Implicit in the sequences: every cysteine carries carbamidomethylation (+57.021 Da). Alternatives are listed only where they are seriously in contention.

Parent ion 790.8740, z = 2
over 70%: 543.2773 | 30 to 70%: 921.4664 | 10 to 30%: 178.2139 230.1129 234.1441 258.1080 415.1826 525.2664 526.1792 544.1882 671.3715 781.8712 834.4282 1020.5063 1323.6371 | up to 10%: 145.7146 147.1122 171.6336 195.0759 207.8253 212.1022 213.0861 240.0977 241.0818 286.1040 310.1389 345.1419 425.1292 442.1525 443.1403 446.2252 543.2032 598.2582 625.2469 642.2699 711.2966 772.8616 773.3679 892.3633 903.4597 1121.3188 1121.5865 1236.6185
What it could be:
1. QESDTVSYKPPDSK (99%)
Monoisotopic mass: 1579.7366 Da
Precursor error: -2.0 ppm
Intensity explained: 76%
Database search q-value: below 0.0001
Organism: Homo sapiens
Residues whose order the peaks leave open: Q1-E2, T5-V6, P11-D12
Assigned peaks:
| m/z | ion |
|---|---|
| 147.1122 | y1 |
| 234.1441 | y2 |
| 446.2252 | y4 |
| 543.2773 | y5 |
| 671.3715 | y6 |
| 834.4282 | y7 |
| 921.4664 | y8 |
| 1121.5865 | y10 |
| 1236.6185 | y11 |
| 1323.6371 | y12 |
| 258.1080 | b2 |
| 345.1419 | b3 |
| 525.2664 | y5-H2O |
| 903.4597 | y8-H2O |
| 240.0977 | b2-H2O |
| 241.0818 | b2-NH3 |
| 442.1525 | b4-H2O |
| 443.1403 | b4-NH3 |
| 543.2032 | b5-H2O |
| 544.1882 | b5-NH3 |
| 642.2699 | b6-H2O |
| 892.3633 | b8-H2O |
| 230.1129 | a2 |
| 781.8712 | p-H2O²⁺ |
| 213.0861 | int. PD |
| 310.1389 | int. PPD |

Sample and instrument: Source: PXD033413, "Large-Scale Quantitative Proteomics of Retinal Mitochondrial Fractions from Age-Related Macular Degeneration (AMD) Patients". Sample source (organism): Homo sapiens. Experimental condition: material: retinal pigment epithelium, organelle-enriched fraction; clinical group: no AMD (Minnesota Grading System stage 1). Digest: trypsin. The peptides were measured on Orbitrap Fusion Lumos.